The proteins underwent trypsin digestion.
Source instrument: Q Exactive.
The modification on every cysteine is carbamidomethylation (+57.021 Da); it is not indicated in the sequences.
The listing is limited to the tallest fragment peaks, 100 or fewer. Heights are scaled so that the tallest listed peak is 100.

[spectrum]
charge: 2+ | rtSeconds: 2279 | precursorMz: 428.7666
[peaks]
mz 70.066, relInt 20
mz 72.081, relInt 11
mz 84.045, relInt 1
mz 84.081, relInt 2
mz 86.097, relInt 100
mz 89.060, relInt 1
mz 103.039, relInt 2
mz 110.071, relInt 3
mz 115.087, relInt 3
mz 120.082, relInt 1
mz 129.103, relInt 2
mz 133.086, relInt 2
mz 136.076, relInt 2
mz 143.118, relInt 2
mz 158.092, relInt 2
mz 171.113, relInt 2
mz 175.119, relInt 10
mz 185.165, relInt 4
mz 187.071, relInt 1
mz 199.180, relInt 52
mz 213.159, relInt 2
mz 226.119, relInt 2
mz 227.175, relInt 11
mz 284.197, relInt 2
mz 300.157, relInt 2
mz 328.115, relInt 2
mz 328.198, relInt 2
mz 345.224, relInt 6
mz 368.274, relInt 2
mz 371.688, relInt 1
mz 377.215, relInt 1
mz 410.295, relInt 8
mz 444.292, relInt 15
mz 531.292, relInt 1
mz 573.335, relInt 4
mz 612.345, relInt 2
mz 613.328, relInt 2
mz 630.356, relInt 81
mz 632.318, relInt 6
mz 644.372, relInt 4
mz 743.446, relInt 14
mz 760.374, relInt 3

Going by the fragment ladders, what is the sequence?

Given a precursor m/z of 428.7666 and a charge of 2+, the neutral mass equals 855.519 Da.

y fragments, read from the C-terminus, starting with one water and one proton (19.018):
y1 175.119: +156.101 = R
y3 345.224: +170.105 = a gap (could be A + V, or G + L/I, in either order)
y4 444.292: +99.068 = V
y5 573.335: +129.043 = E
y6 630.356: +57.021 = G
y7 743.446: +113.090 = L/I
Final y -> MH+: 113.08 = L/I

b series, reading in from the N-terminus, initial value a proton (1.007):
b2 227.175: +226.168 = possibly L/I + L/I
b3 284.197: +57.022 = G

What the steps support is LLGEV<gap 170.105>R; they leave the rest open. Leu and Ile weigh the same, so both are written L.

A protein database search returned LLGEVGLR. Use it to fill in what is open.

- GL: calculated 170.106, observed 170.105
Its calculated mass is 855.518 Da, and the precursor gives 855.519.

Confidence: confident, 99%
Assigned peaks: 86.097 -> Imm-L/I, 630.356 -> y6, 199.180 -> a2, 444.292 -> y4, 743.446 -> y7, 227.175 -> b2, 72.081 -> Imm-V, 175.119 -> y1, 345.224 -> y3, 573.335 -> y5, 328.198 -> y3-NH3, 171.113 -> int LG, 158.092 -> y1-NH3, 143.118 -> int LG-CO, 612.345 -> y6-H2O, 284.197 -> b3, 613.328 -> y6-NH3, 300.157 -> int LGE, 187.071 -> int GE, 84.045 -> Imm-E-H2O